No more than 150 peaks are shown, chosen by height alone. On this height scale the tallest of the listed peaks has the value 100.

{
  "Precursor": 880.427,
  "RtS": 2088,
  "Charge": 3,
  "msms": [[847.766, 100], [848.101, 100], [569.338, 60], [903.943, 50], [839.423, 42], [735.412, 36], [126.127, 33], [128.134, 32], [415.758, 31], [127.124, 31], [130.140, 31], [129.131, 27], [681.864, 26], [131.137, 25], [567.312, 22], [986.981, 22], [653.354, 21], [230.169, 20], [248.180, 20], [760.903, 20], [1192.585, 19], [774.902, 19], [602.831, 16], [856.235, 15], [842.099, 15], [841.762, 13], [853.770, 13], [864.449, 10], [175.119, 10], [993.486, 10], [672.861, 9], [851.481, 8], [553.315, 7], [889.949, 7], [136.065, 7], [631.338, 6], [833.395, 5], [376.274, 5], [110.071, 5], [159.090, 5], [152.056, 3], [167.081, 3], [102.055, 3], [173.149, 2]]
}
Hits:
  [TMT6plex]-QK[TMT6plex]DSSEATGWEEPS[Phospho]PPSIR, probability 99%
Modifications: a TMT 6/10/11-plex tag on the N-terminus, a TMT 6/10/11-plex tag on K2 and phosphorylation on S14 | Matched intensity: 82% | Protein: Trinucleotide repeat-containing gene 6C protein (TNRC6C, Q9HCJ0) | Location: 911-929 | Taxon: Homo sapiens | Observed mass: 2638.259 Da
Peak labels: 175.119 is y1 +R | 569.338 is y5 | 833.395 is y7 +PS[Phospho] | 415.758 is b3 2+ +[TMT6plex]-QK[TMT6plex]D | 567.312 is b6 2+ +SSE | 602.831 is b7 2+ +A | 653.354 is b8 2+ +T | 681.864 is b9 2+ +G | 774.902 is b10 2+ +W | 839.423 is b11 2+ +E | 903.943 is b12 2+ +E | 735.412 is y7-H3PO4 | 864.449 is y8-H3PO4 | 993.486 is y9-H3PO4 | 672.861 is b9-H2O 2+ | 986.981 is b14-H3PO4 2+ | 847.766 is prec-H3PO4 3+ | 102.055 is immonium E | 159.090 is immonium W | 230.169 is intact tag | 126.127 is reporter ion | 127.124 is reporter ion | 128.134 is reporter ion | 129.131 is reporter ion | 130.140 is reporter ion | 131.137 is reporter ion | 848.101 is prec-H3PO4 3+ 13C

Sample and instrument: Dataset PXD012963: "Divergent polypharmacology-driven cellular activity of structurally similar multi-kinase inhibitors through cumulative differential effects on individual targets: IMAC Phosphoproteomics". The sample derives from Homo sapiens. Conditions of this sample: strain: NCI-H1155; material: cells; health: lung cancer cell line; dose: 1 µM; time: 3 h; extract: IMAC phosphopeptide enrichment; tmt channels: DMSO vehicle, foretinib, cabozantinib (duplicates each). Protein digestion was performed with trypsin. Instrument = Q Exactive.